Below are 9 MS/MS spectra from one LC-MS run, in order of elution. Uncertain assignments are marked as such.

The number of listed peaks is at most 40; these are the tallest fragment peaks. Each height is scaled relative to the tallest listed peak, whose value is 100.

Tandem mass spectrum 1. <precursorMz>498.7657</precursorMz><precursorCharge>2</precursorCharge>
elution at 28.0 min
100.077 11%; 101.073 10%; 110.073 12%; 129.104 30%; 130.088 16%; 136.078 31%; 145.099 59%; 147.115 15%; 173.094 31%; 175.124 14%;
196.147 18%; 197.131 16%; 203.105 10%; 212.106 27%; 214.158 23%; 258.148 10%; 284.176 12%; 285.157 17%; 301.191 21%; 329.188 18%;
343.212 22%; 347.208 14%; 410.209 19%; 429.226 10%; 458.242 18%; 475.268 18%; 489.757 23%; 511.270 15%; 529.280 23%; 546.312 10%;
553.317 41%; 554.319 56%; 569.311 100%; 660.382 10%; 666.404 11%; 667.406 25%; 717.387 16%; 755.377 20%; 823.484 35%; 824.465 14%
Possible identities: {"QIADPEPAR": "90%"}
Annotation: 101.073 a1+, 214.158 a2+, 285.157 y5++, 343.212 y3+, 410.209 b4-H2O+, 489.757 p-H2O++, 569.311 y5+, 755.377 y7+

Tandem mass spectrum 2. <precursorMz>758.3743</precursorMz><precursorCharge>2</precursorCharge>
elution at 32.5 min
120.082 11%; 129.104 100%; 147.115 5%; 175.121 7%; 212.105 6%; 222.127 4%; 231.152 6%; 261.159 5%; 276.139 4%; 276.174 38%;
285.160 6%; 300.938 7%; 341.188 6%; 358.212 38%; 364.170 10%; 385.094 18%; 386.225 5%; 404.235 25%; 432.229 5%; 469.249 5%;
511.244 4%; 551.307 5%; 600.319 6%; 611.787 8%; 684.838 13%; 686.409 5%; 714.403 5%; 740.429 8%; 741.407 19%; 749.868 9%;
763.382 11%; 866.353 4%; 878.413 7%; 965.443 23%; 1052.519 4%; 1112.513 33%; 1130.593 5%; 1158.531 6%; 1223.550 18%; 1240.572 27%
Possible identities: {"FKQFSDYNQPNK": "99%"}
Annotation: 120.082 immonium F, 129.104 y1-H2O+, 147.115 y1+, 212.105 internal-PN, 261.159 y2+, 276.139 internal-QF, 276.174 b2+, 341.188 y3-NH3+, 358.212 y3+, 386.225 b3-H2O+, 404.235 b3+, 469.249 y4-NH3+, 551.307 b4+, 600.319 y5+, 611.787 y10-H2O++, 684.838 y11++, 763.382 y6+, 878.413 y7+, 965.443 y8+, 1112.513 y9+, 1158.531 b9+, 1223.550 y10-NH3+, 1240.572 y10+

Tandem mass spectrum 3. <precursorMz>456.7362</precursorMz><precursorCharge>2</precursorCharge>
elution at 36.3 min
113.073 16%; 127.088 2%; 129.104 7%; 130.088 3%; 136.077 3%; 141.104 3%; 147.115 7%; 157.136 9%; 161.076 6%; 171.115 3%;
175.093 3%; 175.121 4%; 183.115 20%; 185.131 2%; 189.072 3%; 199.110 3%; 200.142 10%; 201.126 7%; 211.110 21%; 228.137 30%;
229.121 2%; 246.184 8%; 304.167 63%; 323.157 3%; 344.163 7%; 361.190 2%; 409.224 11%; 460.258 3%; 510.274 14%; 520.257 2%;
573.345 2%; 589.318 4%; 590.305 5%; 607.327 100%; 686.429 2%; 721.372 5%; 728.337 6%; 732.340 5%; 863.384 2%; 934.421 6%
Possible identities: {"ALSAYMEK": "80%", "something unlisted": "20%"}
Annotation: 130.088 y1-NH3+, 136.077 immonium Y, 147.115 y1+, 157.136 a2+, 185.131 b2+, 728.337 y6+

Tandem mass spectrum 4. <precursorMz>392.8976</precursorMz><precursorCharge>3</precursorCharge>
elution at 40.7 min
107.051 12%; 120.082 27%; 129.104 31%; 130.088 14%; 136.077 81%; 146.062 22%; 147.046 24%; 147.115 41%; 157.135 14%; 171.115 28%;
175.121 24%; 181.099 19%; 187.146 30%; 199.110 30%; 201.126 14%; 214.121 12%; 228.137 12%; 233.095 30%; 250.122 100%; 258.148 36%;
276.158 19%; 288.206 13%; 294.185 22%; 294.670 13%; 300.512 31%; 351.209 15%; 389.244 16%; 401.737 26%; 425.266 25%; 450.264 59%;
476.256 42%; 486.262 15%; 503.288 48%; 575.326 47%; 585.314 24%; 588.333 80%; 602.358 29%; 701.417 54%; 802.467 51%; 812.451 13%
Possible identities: {"KEFAVVNLEK": "99%"}
Annotation: 120.082 immonium F, 129.104 y1-H2O+, 130.088 y1-NH3+, 147.115 y1+, 258.148 b2+, 276.158 y2+, 389.244 y3+, 476.256 b4+, 486.262 y4-NH3+, 503.288 y4+, 575.326 b5+, 602.358 y5+
Probably co-isolated: NYPTIYHLR (3+, m/z 392.88): 175.121 y1+, 288.206 y2+, 425.266 y3+, 588.333 y4+, 701.417 y5+, 802.467 y6+

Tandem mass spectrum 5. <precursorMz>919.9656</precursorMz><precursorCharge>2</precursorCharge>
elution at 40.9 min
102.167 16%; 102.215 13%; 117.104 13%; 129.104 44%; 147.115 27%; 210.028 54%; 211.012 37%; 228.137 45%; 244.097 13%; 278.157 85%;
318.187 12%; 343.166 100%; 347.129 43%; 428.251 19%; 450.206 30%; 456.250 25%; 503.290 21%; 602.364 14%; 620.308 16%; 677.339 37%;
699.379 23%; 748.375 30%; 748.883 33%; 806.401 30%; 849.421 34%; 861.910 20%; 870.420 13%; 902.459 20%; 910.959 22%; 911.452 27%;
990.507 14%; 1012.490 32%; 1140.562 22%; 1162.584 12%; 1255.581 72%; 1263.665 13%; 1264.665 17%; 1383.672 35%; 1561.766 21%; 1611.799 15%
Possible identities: {"VQDLKDQYTAGGLGDMK": "99%"}
Annotation: 129.104 y1-H2O+, 147.115 y1+, 228.137 b2+, 244.097 internal-QD, 278.157 y2+, 343.166 b3+, 450.206 y4+, 456.250 b4+, 620.308 y6+, 677.339 y7+, 699.379 b6+, 748.375 y8+, 748.883 y14++, 806.401 y15++, 849.421 y9+, 861.910 y16-NH3++, 870.420 y16++, 910.959 p-H2O++, 911.452 p-NH3++, 990.507 b8+, 1012.490 y10+, 1162.584 b10+, 1255.581 y12+, 1383.672 y13+, 1561.766 b15+, 1611.799 y15+

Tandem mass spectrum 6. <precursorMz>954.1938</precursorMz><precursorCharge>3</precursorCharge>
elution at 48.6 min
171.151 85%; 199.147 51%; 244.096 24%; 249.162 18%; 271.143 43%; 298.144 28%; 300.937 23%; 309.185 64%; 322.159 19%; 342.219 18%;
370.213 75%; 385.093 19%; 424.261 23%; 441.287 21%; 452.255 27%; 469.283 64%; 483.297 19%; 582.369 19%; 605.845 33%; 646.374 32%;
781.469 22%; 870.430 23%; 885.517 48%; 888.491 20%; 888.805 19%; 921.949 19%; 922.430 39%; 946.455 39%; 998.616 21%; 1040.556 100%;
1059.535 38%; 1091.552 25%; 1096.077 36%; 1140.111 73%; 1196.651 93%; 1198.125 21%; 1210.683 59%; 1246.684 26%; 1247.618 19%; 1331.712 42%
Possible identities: {"VVGNVIAQPEVDKEATPDIPKLDDVAK": "90%"}
Annotation: 171.151 a2+, 199.147 b2+, 271.143 internal-VGN, 342.219 a4+, 370.213 b4+, 441.287 a5+, 452.255 b5-NH3+, 469.283 b5+, 582.369 b6+, 605.845 y11++, 781.469 b8+, 885.517 y8+, 1040.556 y19++, 1096.077 y20-NH3++, 1140.111 y21++, 1196.651 y22++, 1210.683 y11+, 1331.712 y25++

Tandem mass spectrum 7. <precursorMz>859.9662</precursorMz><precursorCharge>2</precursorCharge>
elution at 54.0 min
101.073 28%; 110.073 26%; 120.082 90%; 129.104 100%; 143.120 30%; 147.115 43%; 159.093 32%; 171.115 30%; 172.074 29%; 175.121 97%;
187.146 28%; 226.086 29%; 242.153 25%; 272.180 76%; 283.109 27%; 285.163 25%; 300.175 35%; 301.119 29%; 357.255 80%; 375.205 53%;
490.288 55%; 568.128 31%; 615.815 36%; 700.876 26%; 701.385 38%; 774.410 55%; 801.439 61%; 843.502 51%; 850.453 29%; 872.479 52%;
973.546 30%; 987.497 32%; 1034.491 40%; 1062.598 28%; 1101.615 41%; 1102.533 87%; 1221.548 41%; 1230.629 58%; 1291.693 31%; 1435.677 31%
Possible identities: {"AVFGLKDDAPVDALMR at M+1": "90%"}
Annotation: 120.082 immonium F, 143.120 a2+, 171.115 b2+, 175.121 y1+, 300.175 b3-H2O+, 375.205 b4+, 490.288 y4+, 615.815 y11++, 700.876 y13++, 774.410 y14++, 801.439 y7+, 850.453 p-H2O++, 872.479 y8+, 987.497 y9+, 1102.533 y10+, 1230.629 y11+

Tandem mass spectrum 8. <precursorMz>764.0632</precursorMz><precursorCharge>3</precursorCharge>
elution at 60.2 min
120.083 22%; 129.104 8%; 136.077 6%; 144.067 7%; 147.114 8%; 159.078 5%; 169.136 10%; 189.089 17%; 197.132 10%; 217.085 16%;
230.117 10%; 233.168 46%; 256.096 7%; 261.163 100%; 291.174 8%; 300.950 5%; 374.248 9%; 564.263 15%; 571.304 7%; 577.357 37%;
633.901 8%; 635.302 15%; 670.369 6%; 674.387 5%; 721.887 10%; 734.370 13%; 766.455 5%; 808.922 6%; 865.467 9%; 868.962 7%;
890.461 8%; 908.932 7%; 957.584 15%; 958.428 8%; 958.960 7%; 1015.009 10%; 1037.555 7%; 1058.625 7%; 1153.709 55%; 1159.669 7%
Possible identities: {"DTGSSIIFITHDLGVVAGM(ox)ANR": "90%"}
Annotation: 120.083 immonium F, 189.089 a2+, 217.085 b2+, 256.096 b3-H2O+, 374.248 internal-IIF, 564.263 y5+, 571.304 y6-CH4SO+, 635.302 y6+, 670.369 y7-CH4SO+, 734.370 y7+, 808.922 y15++, 865.467 y16++, 890.461 y9+, 1037.555 y20++

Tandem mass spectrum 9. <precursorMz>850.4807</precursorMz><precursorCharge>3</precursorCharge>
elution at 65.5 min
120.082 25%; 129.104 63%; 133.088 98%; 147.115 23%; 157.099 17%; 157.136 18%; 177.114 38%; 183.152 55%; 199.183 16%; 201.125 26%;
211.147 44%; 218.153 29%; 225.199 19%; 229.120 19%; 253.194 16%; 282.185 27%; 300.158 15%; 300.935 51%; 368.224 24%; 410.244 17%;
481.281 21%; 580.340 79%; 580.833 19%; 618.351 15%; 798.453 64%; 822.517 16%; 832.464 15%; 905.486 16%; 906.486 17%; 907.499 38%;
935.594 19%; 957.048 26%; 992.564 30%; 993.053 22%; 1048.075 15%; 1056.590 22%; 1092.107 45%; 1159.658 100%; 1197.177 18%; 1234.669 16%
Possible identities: {"GVPLAQAVAEQLNVPFVIVRDDAK": "90%"}
Annotation: 120.082 immonium F, 129.104 a2+, 147.115 y1+, 157.099 b2+, 183.152 internal-PL-CO, 201.125 y2-NH3+, 211.147 internal-PL, 218.153 y2+, 282.185 internal-PLA, 300.158 internal-VAE, 410.244 internal-PLAQ, 481.281 internal-PLAQA, 580.340 y10++, 798.453 y7-H2O+, 907.499 y16++, 957.048 y17++, 992.564 y18++, 1048.075 y19-NH3++, 1056.590 y19++, 1092.107 y20++, 1159.658 y10+, 1197.177 y22++

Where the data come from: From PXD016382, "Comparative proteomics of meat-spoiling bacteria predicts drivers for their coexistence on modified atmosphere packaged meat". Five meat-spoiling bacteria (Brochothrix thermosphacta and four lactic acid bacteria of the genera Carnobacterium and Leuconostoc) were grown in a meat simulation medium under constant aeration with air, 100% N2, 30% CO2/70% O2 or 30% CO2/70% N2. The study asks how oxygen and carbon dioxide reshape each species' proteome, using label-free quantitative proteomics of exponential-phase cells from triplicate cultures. Protein cleavage by trypsin. For these measurements the instrument was Q Exactive HF-X and fragmentation was done by HCD.